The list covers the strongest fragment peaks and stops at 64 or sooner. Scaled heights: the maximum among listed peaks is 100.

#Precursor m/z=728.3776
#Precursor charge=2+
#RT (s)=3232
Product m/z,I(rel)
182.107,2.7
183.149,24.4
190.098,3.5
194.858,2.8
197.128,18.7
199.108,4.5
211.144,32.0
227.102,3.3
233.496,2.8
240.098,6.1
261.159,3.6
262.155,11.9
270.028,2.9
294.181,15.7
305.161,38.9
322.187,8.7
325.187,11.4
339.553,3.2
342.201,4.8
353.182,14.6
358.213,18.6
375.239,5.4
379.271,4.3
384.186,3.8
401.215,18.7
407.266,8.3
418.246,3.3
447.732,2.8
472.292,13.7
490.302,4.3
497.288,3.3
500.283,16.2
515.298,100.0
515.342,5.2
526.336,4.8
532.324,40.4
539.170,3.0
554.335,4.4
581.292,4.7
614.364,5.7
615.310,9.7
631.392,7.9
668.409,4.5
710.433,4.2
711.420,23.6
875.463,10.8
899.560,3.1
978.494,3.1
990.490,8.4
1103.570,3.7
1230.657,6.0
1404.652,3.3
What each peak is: 401.215 -> y3 | 500.283 -> y4 | 353.182 -> b3 | 325.187 -> a3 | 875.463 -> y7 | 615.310 -> y5 | 990.490 -> y8 | 240.098 -> b2 | 581.292 -> b5 | 384.186 -> y3-NH3 | 1103.570 -> y9
Sequence: (-17.03)-QQILDFIDVPER, confident
PTMs: cyclisation to pyroglutamate on the N-terminus
Molecular formula: C66H102N16O21
Calculated monoisotopic mass: 1454.7405 Da
Precursor error: +0.1 ppm
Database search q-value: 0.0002
Protein's organism: Chlorobaculum tepidum
Stretches of unproven order: Q1-Q2, F6-I7, P10-R12

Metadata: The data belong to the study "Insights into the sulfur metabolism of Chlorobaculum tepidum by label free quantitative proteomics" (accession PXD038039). The biological material was derived from Chlorobaculum tepidum TLS. The digestion used trypsin. Fragmentation used: HCD.